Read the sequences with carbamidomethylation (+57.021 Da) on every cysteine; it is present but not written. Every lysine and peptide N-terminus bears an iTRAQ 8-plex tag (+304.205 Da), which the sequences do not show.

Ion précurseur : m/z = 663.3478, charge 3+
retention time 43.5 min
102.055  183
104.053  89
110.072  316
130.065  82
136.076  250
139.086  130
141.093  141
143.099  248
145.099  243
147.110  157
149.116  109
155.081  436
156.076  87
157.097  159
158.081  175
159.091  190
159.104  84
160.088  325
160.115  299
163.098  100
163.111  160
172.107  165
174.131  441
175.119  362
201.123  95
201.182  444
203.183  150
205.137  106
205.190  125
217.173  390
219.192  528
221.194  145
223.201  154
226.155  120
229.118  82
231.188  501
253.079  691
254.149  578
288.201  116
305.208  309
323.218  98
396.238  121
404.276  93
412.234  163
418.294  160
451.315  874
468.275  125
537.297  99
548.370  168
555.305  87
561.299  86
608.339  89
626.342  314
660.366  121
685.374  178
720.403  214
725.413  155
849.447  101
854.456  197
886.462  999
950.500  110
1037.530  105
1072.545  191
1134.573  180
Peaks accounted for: 175.119: y1, 720.403: y6, 849.447: y7, 950.500: y8, 1037.530: y9, 1134.573: y10, 468.275: b1, 555.305: b2, 626.342: b3, 725.413: b4, 854.456: b5, 537.297: b2-H2O, 608.339: b3-H2O, 102.055: imm(E), 136.076: imm(Y)
Best candidate: YSAVEPSTEGEVIFR
Confidence in the match: 0.99
Modifications: only the fixed ones | Molecular formula: C82[13C]7H138N21[15N]O29 | Error: +0.5 ppm | Backbone bonds with an ion: 10 of 14 | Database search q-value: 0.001 | Taxon: Penaeus vannamei

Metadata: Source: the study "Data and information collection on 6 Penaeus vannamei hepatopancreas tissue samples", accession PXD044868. Material from Penaeus vannamei was analysed. Recorded for this sample: material: hepatopancreas; treatment: white spot syndrome virus infection; time: 12 h post infection. Peptides were generated by digestion with trypsin. Measured on Q Exactive HF.